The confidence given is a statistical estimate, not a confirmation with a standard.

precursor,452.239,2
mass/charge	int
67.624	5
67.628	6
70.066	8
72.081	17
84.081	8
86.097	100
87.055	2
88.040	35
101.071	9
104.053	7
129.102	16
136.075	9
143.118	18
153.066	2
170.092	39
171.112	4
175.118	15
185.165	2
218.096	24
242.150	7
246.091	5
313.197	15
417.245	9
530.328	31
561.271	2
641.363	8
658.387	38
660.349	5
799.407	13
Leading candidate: NMQLLER [probable]
PTMs: none; Formula: C37H66N12O12S; Monoisotopic mass: 902.4644 Da; Share of listed intensity explained: 55%; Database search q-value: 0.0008; From protein: Ribosomal RNA large subunit methyltransferase I (rlmI, Q88CQ3); Measured neutral mass: 902.463 Da; Residues the ladder does not order: N1-M2, L5-E6
Annotation: 86.097: L/I immonium, 87.055: a1, 101.071: Q immonium, 104.053: M immonium, 175.118: y1, 218.096: a2, 242.150: int(QL), 246.091: b2, 417.245: y3, 530.328: y4, 641.363: y5-NH3, 658.387: y5

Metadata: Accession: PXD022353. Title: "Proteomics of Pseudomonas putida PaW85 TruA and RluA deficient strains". Taxonomy: Pseudomonas putida KT2440. Experimental condition: strain: PaW85 (KT2440 isogenic); material: whole cells; genotype: wild type; medium: M9 glucose + casamino acids; time: mid-log phase. The proteins underwent trypsin digestion. Data acquired on LTQ Orbitrap XL.